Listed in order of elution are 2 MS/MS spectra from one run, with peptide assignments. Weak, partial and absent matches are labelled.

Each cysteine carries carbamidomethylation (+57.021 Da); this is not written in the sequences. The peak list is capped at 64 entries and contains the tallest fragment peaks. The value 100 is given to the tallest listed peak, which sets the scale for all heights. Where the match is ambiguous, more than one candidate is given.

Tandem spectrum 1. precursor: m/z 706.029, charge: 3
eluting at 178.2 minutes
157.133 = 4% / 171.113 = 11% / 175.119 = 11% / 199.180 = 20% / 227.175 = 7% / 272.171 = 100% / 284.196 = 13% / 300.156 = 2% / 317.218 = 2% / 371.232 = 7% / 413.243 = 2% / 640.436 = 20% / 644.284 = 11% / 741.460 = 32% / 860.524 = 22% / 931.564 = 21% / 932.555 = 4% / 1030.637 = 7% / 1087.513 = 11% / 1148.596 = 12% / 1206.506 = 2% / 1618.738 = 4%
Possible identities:
  ILGLELGADDYLAKPCDPR 0.90
What each peak is: y1 at 175.12 | y2 at 272.17 | y5 at 644.28 | b2 at 227.18 | b3 at 284.20 | a2 at 199.18 | int. LG at 171.11 | int. GLE at 300.16

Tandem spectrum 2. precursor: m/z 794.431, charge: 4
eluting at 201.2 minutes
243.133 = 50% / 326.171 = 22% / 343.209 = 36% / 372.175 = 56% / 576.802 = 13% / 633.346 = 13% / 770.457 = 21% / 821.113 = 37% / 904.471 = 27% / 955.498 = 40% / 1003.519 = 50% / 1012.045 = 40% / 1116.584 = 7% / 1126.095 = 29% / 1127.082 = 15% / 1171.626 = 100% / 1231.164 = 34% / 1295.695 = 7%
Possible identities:
  IEELTGAPIDIISTGPDRNETIVLRHPFA 0.60
What each peak is: y17²⁺ at 955.50 | y18²⁺ at 1012.05 | y20²⁺ at 1126.10 | y22²⁺ at 1231.16 | y22³⁺ at 821.11 | b2 at 243.13 | b3 at 372.18 | y18-NH3²⁺ at 1003.52 | int. PID at 326.17

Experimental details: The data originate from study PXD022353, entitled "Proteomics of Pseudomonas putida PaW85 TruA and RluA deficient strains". The sample derives from Pseudomonas putida KT2440. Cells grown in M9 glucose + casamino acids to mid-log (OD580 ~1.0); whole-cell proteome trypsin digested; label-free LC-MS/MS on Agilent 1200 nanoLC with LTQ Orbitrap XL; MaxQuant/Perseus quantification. Experimental condition: strain: PaW85 (KT2440 isogenic); material: whole cells; genotype: wild type; medium: M9 glucose + casamino acids; time: mid-log phase. The proteins were cleaved with trypsin. The mass spectrometer used for acquisition was LTQ Orbitrap XL.